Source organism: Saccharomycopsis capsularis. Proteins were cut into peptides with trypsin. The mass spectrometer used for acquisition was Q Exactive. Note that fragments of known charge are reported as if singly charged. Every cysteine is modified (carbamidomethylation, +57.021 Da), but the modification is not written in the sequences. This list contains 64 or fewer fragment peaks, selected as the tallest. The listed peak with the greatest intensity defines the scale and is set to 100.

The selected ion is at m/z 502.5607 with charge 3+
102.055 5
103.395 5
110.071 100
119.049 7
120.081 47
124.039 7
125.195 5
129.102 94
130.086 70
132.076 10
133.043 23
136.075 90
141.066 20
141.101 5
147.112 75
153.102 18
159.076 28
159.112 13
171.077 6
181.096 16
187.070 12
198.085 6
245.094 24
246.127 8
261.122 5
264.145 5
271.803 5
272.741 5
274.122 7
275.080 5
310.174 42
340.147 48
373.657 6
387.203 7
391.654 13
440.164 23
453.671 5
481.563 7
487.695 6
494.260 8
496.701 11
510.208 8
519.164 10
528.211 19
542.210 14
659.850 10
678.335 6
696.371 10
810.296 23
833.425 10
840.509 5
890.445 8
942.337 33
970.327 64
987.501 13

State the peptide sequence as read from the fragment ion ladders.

The precursor appears at m/z 502.5607 with charge 3+; its neutral mass is 1504.660 Da.

y-ion ladder, read starting at the C-terminus, from H2O plus a proton (19.018):
y1 147.112: +128.094 = K
y2 310.174: +163.062 = Y
y(n) 696.371: +386.197 = an unassigned stretch
y(n) 833.425: +137.054 = H
y(n) 890.445: +57.020 = G
y(n) 987.501: +97.056 = P
Last y ion to MH+: 518.17 = an unassigned stretch

Reading from the N-terminal end, the b series starts at a proton (1.007):
b2 245.094: +244.087 = perhaps D + E, or M(+15.99) + P (order unknown)
b4 519.164: +274.070 = perhaps C(+57.02) + N (order unknown)
b(n) 810.296: +291.132 = perhaps Q + Y (order unknown)
b(n) 970.327: +160.031 = C(+57.02)

b 970.327 plus y 310.174 differs from the neutral mass plus two protons by 226.17 = tentatively L/I + L/I

That gives (244.087 Da)(274.070 Da)PGHC(226.17 Da)YK; these steps do not settle the rest.

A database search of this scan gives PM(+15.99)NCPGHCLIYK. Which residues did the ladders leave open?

244.087 = PM(+15.99) (calculated 244.088)
274.070 = NC(+57.02) (calculated 274.074)
226.17 = LI (calculated 226.168)
Total: 1504.663 Da calculated, 1504.660 Da from the precursor.

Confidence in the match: 99%
Fragment ions: 110.071 is imm. H, 129.102 is y1-18, 130.086 is y1-17, 133.043 is imm. C(cam), 136.075 is imm. Y, 147.112 is y1, 181.096 is b2-64, 245.094 is b2, 246.127 is int. CL-28, 274.122 is int. CL, 275.080 is int. NC, 310.174 is y2, 387.203 is int. CLI, 494.260 is y8^2, 519.164 is b4, 542.210 is b9^2, 678.335 is int. PGHCLI, 696.371 is y5, 810.296 is b7, 833.425 is y6, 890.445 is y7, 942.337 is a8, 970.327 is b8, 987.501 is y8